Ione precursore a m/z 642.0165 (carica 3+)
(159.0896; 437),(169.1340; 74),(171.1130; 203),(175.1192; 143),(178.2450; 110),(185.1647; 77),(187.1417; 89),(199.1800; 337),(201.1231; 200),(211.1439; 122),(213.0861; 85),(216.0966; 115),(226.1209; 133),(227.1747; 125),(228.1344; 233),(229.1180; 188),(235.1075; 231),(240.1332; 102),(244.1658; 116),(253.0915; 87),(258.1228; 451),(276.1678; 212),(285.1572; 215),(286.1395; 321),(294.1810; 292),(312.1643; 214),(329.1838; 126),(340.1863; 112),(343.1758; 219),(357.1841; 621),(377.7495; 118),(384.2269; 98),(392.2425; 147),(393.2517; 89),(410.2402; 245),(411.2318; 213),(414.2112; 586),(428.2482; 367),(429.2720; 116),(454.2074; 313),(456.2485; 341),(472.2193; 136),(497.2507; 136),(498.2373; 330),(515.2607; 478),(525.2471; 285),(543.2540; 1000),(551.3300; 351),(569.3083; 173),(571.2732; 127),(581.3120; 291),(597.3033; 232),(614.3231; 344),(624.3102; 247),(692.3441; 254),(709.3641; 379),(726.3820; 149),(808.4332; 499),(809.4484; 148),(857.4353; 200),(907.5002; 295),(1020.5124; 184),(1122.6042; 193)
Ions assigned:
294.1810	y2
393.2517	y3
581.3120	y5
709.3641	y6
808.4332	y7
907.5002	y8
1122.6042	y10
227.1747	b2
428.2482	b5
276.1678	y2-H2O
692.3441	y6-NH3
410.2402	b5-H2O
199.1800	a2
285.1572	internal VQG
Suggested sequence: ILGSGLFNSQVVQGMVFK [99%]
Calculated monoisotopic mass: 1923.0288 Da
Explained intensity: 25%
Cleavages seen: 9 of 17
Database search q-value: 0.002
Precursor neutral mass: 1923.028 Da
Order not shown by the fragments: G3-G5, L6-N8, S9-Q10, G14-M15, F17-K18

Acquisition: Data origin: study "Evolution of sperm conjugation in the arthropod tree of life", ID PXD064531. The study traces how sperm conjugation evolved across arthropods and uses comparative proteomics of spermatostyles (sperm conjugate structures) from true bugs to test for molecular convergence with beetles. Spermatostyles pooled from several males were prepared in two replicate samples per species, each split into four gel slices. Enzyme used for proteolysis: trypsin. The measurements were made on Orbitrap Fusion Lumos.